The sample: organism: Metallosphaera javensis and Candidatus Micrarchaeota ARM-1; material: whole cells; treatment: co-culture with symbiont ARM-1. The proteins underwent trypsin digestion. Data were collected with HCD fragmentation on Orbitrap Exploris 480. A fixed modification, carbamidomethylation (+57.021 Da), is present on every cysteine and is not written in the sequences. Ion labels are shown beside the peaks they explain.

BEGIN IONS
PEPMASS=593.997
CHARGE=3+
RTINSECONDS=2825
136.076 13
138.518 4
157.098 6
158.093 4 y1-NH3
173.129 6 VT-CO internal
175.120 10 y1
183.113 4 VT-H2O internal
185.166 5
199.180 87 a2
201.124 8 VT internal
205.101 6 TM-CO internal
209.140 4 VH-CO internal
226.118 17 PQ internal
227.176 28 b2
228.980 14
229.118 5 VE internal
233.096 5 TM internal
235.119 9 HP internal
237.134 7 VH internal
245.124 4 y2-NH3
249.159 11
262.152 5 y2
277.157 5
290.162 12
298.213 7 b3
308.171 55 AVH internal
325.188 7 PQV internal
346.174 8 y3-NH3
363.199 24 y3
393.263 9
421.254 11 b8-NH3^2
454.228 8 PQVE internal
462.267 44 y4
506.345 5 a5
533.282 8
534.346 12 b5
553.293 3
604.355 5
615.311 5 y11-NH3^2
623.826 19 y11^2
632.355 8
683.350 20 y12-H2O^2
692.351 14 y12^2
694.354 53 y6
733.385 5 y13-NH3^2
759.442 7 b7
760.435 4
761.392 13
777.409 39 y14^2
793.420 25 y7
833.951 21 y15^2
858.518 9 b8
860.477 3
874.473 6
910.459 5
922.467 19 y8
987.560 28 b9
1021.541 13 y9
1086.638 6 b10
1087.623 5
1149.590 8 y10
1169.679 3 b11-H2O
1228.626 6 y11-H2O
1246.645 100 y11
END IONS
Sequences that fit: {"LLAVHPQVEVTMVTSR": "99%"}
Modifications: none
Cleavages seen: 14 of 15
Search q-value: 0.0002
Residues whose order the peaks leave open: T11-M12